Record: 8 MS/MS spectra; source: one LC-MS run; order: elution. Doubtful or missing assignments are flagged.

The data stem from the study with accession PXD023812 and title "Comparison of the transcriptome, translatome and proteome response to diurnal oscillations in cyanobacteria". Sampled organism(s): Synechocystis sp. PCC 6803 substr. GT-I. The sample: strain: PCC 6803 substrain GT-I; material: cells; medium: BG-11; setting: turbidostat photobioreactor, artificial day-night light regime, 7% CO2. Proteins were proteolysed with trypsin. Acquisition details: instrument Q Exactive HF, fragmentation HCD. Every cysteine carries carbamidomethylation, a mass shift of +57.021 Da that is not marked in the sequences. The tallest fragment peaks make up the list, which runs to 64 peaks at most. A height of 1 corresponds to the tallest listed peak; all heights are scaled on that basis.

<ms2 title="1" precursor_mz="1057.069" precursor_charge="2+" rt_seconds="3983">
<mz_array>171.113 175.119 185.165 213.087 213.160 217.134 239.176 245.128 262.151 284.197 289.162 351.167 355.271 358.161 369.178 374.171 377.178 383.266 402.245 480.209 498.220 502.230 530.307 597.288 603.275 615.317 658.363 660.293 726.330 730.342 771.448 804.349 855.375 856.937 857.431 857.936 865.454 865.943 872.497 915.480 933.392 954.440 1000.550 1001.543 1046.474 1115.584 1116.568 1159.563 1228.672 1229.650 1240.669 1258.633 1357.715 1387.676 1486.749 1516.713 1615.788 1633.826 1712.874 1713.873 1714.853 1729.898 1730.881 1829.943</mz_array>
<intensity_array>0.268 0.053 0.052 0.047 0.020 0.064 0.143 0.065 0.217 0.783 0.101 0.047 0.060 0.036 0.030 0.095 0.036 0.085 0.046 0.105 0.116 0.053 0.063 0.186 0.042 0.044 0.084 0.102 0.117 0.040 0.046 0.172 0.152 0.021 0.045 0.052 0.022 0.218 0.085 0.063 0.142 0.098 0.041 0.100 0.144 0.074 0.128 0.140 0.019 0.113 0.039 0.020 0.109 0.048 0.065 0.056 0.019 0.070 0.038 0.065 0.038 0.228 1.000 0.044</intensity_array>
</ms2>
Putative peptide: AVIVPFEQLN(+0.98)Q(+0.98)TLQQINR
Assignment confidence: 95%
Other contenders: none in contention
Chemical formula: C94H153N25O30 | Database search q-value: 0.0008 | Protein: Phycobilisome 32.1 kDa linker polypeptide, phycocyanin-associated, rod 1 (cpcC1, P73203) | Precursor neutral mass: 2112.123 Da
Explained peaks: [(1730.881, "y14"), (284.197, "b3"), (171.113, "b2"), (865.943, "y14^2"), (1116.568, "y9"), (1229.650, "y10"), (1357.715, "y11"), (289.162, "y2"), (1001.543, "y8"), (374.171, "PFE internal"), (383.266, "b4"), (872.497, "y7"), (658.363, "y5"), (1633.826, "y13"), (1486.749, "y12"), (245.128, "PF internal"), (1713.873, "y14-H2O isotope"), (217.134, "PF-CO internal"), (530.307, "y4"), (915.480, "y15^2"), (355.271, "a4"), (175.119, "y1"), (502.230, "PFEQ internal"), (857.936, "y14-NH3^2 isotope"), (185.165, "VI-CO internal"), (402.245, "y3"), (771.448, "y6"), (857.431, "y14-NH3^2"), (615.317, "PFEQL internal"), (1829.943, "y15"), (730.342, "PFEQLN(+0.98) internal"), (1712.874, "y14-H2O"), (358.161, "LN(+0.98)Q(+0.98) internal"), (856.937, "y14-H2O^2"), (213.160, "VI internal"), (1615.788, "y13-H2O")]

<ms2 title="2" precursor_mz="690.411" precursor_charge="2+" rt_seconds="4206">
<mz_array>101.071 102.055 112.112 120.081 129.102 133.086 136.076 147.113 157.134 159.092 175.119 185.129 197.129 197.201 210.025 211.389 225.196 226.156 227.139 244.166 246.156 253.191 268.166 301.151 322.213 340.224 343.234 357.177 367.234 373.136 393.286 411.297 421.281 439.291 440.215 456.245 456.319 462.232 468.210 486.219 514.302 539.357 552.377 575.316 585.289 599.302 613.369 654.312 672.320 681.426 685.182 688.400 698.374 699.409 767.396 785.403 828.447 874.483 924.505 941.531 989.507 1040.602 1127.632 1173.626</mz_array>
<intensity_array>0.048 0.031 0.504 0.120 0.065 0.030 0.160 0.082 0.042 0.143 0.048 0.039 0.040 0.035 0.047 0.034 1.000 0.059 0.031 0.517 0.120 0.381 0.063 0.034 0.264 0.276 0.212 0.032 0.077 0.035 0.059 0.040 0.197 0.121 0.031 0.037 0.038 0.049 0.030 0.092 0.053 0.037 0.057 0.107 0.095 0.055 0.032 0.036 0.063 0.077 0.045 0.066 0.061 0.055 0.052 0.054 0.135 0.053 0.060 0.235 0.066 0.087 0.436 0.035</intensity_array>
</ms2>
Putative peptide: (+26.02)-LLSVIEQDIVPK
Assignment confidence: 80%
Other contenders: none in contention
Precursor neutral mass: 1378.807 Da
Explained peaks: [(225.196, "a2"), (244.166, "y2"), (112.112, "a1"), (1127.632, "y10"), (253.191, "b2"), (340.224, "b3"), (322.213, "b3-H2O"), (941.531, "y8"), (343.234, "y3"), (421.281, "b4-H2O"), (828.447, "y7"), (439.291, "b4"), (486.219, "IEQD internal"), (1040.602, "y9"), (147.113, "y1"), (681.426, "b6"), (129.102, "y1-H2O"), (924.505, "b8"), (226.156, "y2-H2O"), (552.377, "b5"), (699.409, "y6"), (101.071, "Q immonium"), (411.297, "a4"), (197.129, "VP internal"), (456.319, "y4"), (456.245, "QDIV internal"), (373.136, "EQD internal"), (357.177, "QDI internal"), (102.055, "E immonium"), (227.139, "y2-NH3")]

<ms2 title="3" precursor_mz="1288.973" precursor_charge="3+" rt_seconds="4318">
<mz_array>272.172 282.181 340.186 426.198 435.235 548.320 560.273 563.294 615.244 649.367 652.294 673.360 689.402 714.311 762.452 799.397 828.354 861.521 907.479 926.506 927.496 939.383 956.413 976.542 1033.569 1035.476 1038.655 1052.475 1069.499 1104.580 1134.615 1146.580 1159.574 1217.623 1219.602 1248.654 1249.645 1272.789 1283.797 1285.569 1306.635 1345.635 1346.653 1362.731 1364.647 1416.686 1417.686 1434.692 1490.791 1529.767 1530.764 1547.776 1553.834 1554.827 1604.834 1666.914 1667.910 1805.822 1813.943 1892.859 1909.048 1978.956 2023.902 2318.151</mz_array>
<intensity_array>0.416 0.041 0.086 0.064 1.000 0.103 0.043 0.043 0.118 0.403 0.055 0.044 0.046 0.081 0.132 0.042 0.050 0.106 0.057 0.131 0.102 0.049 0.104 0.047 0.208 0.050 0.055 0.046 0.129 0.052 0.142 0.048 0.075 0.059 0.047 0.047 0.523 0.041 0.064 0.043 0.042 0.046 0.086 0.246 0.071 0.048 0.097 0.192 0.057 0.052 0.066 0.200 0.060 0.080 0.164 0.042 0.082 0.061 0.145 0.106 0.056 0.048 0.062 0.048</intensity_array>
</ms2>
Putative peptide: IAPIFFNTAEDSGALPIECDVNQLN(+0.98)TGDVITIYPR
Assignment confidence: 99%
Other contenders: none in contention
Chemical formula: C172H266N42O57S | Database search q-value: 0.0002 | Protein: Aconitate hydratase B (acnB, P74582) | Precursor neutral mass: 3863.897 Da
Explained peaks: [(435.235, "y3"), (1249.645, "y11"), (272.172, "y2"), (649.367, "y5"), (1362.731, "y12"), (1033.569, "y9"), (1547.776, "b15"), (1434.692, "b14"), (1604.834, "y14"), (1134.615, "y10"), (762.452, "y6"), (615.244, "PIECD internal"), (861.521, "y7"), (548.320, "y4"), (340.186, "PIE internal"), (714.311, "PIECDV internal"), (1159.574, "y20^2"), (1530.764, "b15-H2O isotope"), (1490.791, "y13"), (1104.580, "b10"), (1529.767, "b15-H2O"), (2318.151, "y20"), (1978.956, "y17"), (1416.686, "b14-H2O"), (976.542, "y8"), (1219.602, "b11"), (1345.635, "b13-H2O"), (689.402, "b6"), (673.360, "y12-NH3^2"), (1306.635, "b12"), (282.181, "b3")]

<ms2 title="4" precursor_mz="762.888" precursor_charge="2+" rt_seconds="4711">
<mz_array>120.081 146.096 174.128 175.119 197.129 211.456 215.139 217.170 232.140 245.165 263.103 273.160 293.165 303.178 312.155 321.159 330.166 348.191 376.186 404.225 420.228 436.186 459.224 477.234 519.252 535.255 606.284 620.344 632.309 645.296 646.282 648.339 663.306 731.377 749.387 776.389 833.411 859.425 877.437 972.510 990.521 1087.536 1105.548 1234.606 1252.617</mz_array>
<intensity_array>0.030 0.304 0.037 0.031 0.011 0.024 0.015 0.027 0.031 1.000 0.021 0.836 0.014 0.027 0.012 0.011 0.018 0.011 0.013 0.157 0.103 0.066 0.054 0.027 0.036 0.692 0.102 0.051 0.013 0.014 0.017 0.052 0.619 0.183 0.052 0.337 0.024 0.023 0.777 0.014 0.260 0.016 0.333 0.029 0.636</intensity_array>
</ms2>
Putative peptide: (+26.02)-VFFDITIGSDTAGR
Assignment confidence: 85%
Other contenders: none in contention
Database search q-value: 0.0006 | Protein: Peptidyl-prolyl cis-trans isomerase slr1251 (slr1251, P73789) | Precursor neutral mass: 1523.761 Da
Explained peaks: [(245.165, "a2"), (273.160, "b2"), (877.437, "y9"), (535.255, "b4"), (1252.617, "y12"), (663.306, "y7"), (776.389, "y8"), (1105.548, "y11"), (990.521, "y10"), (731.377, "b6-H2O"), (404.225, "y4"), (420.228, "b3"), (606.284, "y6"), (749.387, "b6"), (648.339, "b5"), (620.344, "a5"), (519.252, "y5"), (232.140, "y2"), (175.119, "y1"), (120.081, "F immonium"), (1234.606, "y12-H2O"), (303.178, "y3"), (477.234, "FDIT internal"), (859.425, "y9-H2O"), (263.103, "FD internal"), (330.166, "DIT internal"), (646.282, "y7-NH3"), (1087.536, "y11-H2O"), (215.139, "IT internal"), (972.510, "y10-H2O"), (645.296, "y7-H2O"), (376.186, "FDI internal"), (312.155, "DIT-H2O internal"), (197.129, "IT-H2O internal")]

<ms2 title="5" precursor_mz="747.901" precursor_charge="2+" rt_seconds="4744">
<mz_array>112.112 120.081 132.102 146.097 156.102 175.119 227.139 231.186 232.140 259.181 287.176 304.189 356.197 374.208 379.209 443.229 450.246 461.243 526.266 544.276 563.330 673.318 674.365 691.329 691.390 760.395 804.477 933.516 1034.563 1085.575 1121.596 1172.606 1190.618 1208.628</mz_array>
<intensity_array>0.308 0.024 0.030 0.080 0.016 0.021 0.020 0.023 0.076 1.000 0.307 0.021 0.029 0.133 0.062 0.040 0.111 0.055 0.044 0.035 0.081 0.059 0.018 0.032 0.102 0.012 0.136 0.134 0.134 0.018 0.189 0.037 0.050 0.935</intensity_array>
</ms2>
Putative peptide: (+26.02)-FLSSTELQIAFGR
Assignment confidence: 80%
Other contenders: none in contention
Precursor neutral mass: 1493.787 Da
Explained peaks: [(259.181, "a2"), (1208.628, "y11"), (287.176, "b2"), (1121.596, "y10"), (804.477, "y7"), (933.516, "y8"), (1034.563, "y9"), (374.208, "b3"), (450.246, "y4"), (691.390, "y6"), (563.330, "y5"), (146.097, "a1"), (232.140, "y2"), (379.209, "y3"), (673.318, "b6-H2O"), (461.243, "b4"), (1190.618, "y11-H2O"), (443.229, "b4-H2O"), (544.276, "b5-H2O"), (691.329, "b6"), (356.197, "b3-H2O"), (120.081, "F immonium"), (175.119, "y1"), (674.365, "y6-NH3")]

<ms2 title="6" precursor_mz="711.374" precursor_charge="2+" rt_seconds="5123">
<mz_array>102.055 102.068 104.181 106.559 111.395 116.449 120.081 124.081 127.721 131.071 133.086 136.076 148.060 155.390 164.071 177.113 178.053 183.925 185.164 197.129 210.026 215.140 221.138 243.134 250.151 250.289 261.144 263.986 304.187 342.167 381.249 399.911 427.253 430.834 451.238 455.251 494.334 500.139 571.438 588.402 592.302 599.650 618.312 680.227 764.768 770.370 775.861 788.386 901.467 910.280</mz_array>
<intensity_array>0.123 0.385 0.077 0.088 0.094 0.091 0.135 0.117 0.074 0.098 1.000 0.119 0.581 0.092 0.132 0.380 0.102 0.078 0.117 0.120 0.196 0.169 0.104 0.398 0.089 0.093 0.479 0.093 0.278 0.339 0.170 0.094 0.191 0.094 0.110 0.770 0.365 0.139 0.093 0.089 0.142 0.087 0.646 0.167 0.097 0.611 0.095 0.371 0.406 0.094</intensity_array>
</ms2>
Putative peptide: (+26.02)-ISDIYSTLIEIE
Assignment confidence: 40%
Other contenders: none in contention
Precursor neutral mass: 1420.733 Da
Explained peaks: [(455.251, "b4"), (618.312, "b5"), (148.060, "y1"), (261.144, "y2"), (901.467, "b8-H2O"), (243.134, "y2-H2O"), (788.386, "b7-H2O"), (342.167, "b3"), (427.253, "a4"), (102.055, "E immonium"), (136.076, "Y immonium")]

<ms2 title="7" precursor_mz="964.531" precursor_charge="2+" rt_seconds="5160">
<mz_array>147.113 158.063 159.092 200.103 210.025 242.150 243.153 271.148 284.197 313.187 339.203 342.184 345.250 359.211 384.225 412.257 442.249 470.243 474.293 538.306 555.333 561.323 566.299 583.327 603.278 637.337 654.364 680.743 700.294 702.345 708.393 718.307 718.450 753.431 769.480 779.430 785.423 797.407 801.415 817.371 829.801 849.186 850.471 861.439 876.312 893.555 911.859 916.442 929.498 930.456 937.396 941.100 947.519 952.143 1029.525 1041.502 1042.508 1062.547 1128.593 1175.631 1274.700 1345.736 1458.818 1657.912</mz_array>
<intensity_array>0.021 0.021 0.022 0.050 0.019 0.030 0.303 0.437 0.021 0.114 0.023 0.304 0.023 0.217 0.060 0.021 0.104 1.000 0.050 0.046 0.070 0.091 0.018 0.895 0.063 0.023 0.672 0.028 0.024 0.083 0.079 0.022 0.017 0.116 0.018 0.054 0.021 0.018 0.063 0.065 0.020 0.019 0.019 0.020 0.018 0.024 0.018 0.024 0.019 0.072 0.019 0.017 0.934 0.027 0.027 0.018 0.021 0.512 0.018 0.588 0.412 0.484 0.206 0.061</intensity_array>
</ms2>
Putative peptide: (+26.02)-MLAQLAVLDPAAFSEVVK
Assignment confidence: 90%
Other contenders: none in contention
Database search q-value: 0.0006 | Protein: Large ribosomal subunit protein bL20 (rplT, P48957) | Precursor neutral mass: 1927.047 Da
Explained peaks: [(470.243, "b4"), (947.519, "y9"), (583.327, "b5"), (654.364, "b6"), (1175.631, "y11"), (1062.547, "y10"), (1345.736, "y13"), (271.148, "b2"), (1274.700, "y12"), (342.184, "b3"), (243.153, "a2"), (1458.818, "y14"), (753.431, "b7"), (313.187, "LAQ internal"), (442.249, "a4"), (561.323, "y5"), (708.393, "y6"), (555.333, "a5"), (603.278, "PAAFSE internal"), (1657.912, "y16"), (384.225, "AQLA internal"), (779.430, "y7"), (474.293, "y4"), (200.103, "AQ internal"), (242.150, "QL internal"), (345.250, "y3"), (637.337, "b6-NH3"), (147.113, "y1"), (412.257, "QLAV internal"), (785.423, "y15-NH3^2"), (158.063, "b1"), (284.197, "LAV internal"), (850.471, "y8"), (566.299, "b5-NH3")]

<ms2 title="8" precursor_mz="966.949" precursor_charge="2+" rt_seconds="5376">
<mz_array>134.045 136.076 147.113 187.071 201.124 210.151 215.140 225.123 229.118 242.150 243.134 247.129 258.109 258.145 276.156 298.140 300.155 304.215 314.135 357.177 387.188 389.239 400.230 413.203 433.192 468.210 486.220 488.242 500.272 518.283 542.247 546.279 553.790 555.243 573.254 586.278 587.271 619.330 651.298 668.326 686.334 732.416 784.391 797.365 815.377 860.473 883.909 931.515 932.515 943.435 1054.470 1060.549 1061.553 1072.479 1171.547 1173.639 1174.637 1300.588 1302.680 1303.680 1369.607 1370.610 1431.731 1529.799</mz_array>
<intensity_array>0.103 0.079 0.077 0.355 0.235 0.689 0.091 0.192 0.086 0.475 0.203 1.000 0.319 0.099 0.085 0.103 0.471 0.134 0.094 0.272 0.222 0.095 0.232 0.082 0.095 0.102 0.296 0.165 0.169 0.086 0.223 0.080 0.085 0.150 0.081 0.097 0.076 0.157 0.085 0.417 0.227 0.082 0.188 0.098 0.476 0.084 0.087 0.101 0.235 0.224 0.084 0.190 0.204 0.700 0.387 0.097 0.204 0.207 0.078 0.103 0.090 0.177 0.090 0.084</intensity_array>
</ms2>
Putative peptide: N(+0.98)LQESLEQEVESLGELD
Assignment confidence: 95%
Other contenders: none in contention
Chemical formula: C80H129N19O36 | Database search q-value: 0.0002 | Protein: Slr0443 protein (slr0443, P74379) | Precursor neutral mass: 1931.883 Da
Explained peaks: [(247.129, "y2"), (1072.479, "b9"), (815.377, "b7"), (242.150, "LQ internal"), (300.155, "LGE internal"), (668.326, "b6-H2O"), (1171.547, "b10"), (187.071, "GE internal"), (258.109, "QE internal"), (486.220, "b4"), (357.177, "b3"), (201.124, "a2"), (686.334, "b6"), (943.435, "b8"), (387.188, "ESLG internal"), (1300.588, "b11"), (243.134, "LE internal"), (225.123, "LE-H2O internal"), (1370.610, "b12-NH3"), (555.243, "b5-H2O"), (134.045, "y1"), (468.210, "b4-H2O"), (258.145, "SLG internal"), (797.365, "b7-H2O"), (433.192, "y4"), (215.140, "LE-CO internal"), (1369.607, "b12-H2O"), (229.118, "b2"), (1054.470, "b9-H2O"), (573.254, "b5"), (546.279, "y5")]